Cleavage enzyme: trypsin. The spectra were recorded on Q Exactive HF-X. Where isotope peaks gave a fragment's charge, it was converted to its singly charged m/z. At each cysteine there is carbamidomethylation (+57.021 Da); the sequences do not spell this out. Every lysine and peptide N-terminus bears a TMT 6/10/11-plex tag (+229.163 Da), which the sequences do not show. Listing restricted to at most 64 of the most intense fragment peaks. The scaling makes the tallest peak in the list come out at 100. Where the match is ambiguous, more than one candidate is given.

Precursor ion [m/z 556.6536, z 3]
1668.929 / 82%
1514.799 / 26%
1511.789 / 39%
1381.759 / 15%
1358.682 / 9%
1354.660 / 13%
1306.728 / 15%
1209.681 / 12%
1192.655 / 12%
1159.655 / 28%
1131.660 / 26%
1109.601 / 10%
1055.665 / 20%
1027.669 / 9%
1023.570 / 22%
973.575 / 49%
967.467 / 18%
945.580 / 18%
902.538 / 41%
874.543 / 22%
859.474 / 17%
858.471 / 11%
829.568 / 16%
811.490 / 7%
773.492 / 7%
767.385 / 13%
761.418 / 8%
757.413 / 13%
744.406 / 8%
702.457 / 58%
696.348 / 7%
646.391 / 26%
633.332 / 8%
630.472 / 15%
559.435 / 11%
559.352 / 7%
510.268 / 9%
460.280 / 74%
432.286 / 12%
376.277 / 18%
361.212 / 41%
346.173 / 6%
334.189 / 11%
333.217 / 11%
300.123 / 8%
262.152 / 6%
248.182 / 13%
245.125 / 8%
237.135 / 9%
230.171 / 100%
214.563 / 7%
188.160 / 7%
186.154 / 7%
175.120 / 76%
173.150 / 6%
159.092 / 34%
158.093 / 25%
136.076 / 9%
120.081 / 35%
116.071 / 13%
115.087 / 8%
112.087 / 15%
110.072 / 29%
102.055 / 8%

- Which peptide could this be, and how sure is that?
  MVPPRPDSLTGLR
P(correct): 99%

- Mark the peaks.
  immonium R-NH3 at 112.087 | y1-NH3 at 158.093 | y1 at 175.120 | tag ion at 230.171 | a1 at 333.217 | b1 at 361.212 | a2 at 432.286 | b2 at 460.280 | y5 at 559.352 | y6 at 646.391 | y7 at 761.418 | y8 at 858.471 | b8 at 1109.601

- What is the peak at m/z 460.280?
  The signal at m/z 460.280 corresponds to b2, namely the first 2 residues (MV), charge 1+.

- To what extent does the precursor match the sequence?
  That is an error of -0.1 ppm, since the calculated m/z is 556.6537.

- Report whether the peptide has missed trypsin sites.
  Count: 0.

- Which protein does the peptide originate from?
  Plakophilin-4 (PKP4, Q99569), residues 375 to 387.